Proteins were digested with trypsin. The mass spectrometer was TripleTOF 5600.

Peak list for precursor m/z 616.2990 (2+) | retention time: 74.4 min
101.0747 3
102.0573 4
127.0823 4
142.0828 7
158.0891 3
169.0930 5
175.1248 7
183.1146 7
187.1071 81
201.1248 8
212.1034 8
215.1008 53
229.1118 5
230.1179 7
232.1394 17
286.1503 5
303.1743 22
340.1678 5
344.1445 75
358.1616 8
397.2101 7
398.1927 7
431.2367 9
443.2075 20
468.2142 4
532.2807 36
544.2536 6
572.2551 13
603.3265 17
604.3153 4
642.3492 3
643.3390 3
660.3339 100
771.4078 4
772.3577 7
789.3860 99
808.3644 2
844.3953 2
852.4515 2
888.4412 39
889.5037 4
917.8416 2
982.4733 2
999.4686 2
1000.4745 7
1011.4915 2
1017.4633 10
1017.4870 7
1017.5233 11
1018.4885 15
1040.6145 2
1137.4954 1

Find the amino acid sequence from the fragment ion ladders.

From precursor m/z 616.2990 and charge 2+, the neutral mass comes to 1230.583 Da.

The y-ion series, read from the C-terminus, with a start of 19.018 (water plus a proton):
y2 232.1394: +213.1216 = possibly G + R, or N + V (order not shown)
y3 303.1743: +71.0349 = A
y4 431.2367: +128.0624 = Q
y5 532.2807: +101.0440 = T
y6 603.3265: +71.0458 = A
y7 660.3339: +57.0074 = G
y8 789.3860: +129.0521 = E
y9 888.4412: +99.0552 = V
y10 1017.4870: +129.0458 = E
MH+ minus the last y ion: 214.10 = possibly D + V (order not shown)

Stepping through the b ions from the N-terminus, beginning from a proton (1.007):
b2 215.1008: +214.0935 = possibly D + V (order not shown)
b3 344.1445: +129.0437 = E
b4 443.2075: +99.0630 = V
b5 572.2551: +129.0476 = E
b? 1000.4745: +428.2194 = residues not identified by this step
From the last b ion up to MH+ less water: 213.11 = possibly G + R, or N + V (order not shown)

Combined: {214.0935}EVEGATQA{213.1216}. These steps give only the mass of each gap.

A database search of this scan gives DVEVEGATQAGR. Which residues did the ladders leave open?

DV weighs 214.095, for the gap of 214.0935.
GR weighs 213.123, for the gap of 213.1216.
Total: 1230.584 Da calculated, 1230.583 Da from the precursor.

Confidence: confident
Interpreted peaks: y1-NH3 at 158.09 | a2 at 187.11 | b2 at 215.10 | y2 at 232.14 | y3-NH3 at 286.15 | y3 at 303.17 | b3 at 344.14 | internal-EVE at 358.16 | y4 at 431.24 | b4 at 443.21 | y5 at 532.28 | b5 at 572.26 | y6 at 603.33 | y7 at 660.33 | y8-NH3 at 772.36 | y8 at 789.39 | y9 at 888.44 | y10-H2O at 999.47 | b10 at 1000.47 | y10 at 1017.49